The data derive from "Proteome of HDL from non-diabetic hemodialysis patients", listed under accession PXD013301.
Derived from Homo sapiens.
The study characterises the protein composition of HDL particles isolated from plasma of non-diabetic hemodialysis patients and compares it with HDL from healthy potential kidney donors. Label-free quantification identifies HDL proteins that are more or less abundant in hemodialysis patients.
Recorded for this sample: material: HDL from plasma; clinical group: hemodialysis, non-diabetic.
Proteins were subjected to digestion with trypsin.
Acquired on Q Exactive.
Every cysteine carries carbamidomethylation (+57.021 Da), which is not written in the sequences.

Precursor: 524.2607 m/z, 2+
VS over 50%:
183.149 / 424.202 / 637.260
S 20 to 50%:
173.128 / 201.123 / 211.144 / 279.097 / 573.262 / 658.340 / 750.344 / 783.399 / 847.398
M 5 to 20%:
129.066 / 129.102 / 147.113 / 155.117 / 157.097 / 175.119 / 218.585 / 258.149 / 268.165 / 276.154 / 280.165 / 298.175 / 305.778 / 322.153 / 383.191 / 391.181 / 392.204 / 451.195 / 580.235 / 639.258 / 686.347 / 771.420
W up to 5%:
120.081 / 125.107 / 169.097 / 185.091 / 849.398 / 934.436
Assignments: 175.119 [y1 +R]; 322.153 [y2 +M(ox)]; 451.195 [y3 +E]; 580.235 [y4 +E]; 637.260 [y5 +G]; 750.344 [y6 +L]; 847.398 [y7 +P]; 424.202 [y7²⁺]; 934.436 [y8 +S]; 201.123 [b2 +LS]; 298.175 [b3 +P]; 573.262 [y5-CH4SO]; 686.347 [y6-CH4SO]; 783.399 [y7-CH4SO]; 392.204 [y7-CH4SO²⁺]; 280.165 [b3-H2O]; 173.128 [a2]; 157.097 [int(SP-CO)]; 183.149 [int(PL-CO)]; 185.091 [int(SP)]; 211.144 [int(PL)]; 268.165 [int(PLG)]
Interpretation: LSPLGEEM(ox)R
Confidence: 99%
Chemical formula: C43H74N12O16S; Calculated monoisotopic mass: 1046.5066 Da; Mass error: +0.2 ppm; Intensity explained: 80%; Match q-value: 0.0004; Organism: Homo sapiens; Measured neutral mass: 1046.507 Da; Residues the ladder does not order: none